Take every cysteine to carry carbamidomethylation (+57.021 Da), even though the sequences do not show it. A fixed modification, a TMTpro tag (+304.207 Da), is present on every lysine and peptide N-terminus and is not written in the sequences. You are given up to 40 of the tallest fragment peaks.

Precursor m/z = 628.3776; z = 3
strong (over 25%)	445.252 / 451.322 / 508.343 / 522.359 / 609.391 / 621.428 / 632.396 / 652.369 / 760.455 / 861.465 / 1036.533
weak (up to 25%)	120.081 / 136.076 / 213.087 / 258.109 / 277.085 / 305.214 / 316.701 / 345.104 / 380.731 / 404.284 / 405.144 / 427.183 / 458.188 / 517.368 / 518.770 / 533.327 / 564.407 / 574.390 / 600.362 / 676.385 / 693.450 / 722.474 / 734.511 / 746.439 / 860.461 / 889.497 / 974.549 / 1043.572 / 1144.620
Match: DLVQEM(+15.99)ILVAK
Confidence: firm
Chemical formula: C72[13C]14H149N15[15N]4O24S
Mass error: +0.8 ppm
Matched intensity: 40%
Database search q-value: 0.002
Species: Mus musculus
Measured neutral mass: 1882.111 Da
Termini: one end was not made by the enzyme
Order not fixed by the main ion series: D1-L2
Fragment annotation:
632.396  b3
451.322  y1
522.359  y2
621.428  y3
760.455  b4
1036.533  b6
533.327  b2
889.497  b5
734.511  y4
405.144  internal QEM(+15.99)
305.214  tag ion

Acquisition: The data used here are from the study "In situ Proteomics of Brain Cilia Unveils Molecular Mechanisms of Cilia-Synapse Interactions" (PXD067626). Sample source (organism): Mus musculus. Sample details: extract: streptavidin-enriched biotinylated proteins; fraction: fraction 5. Enzyme used for proteolysis: trypsin. The fragmentation method was HCD.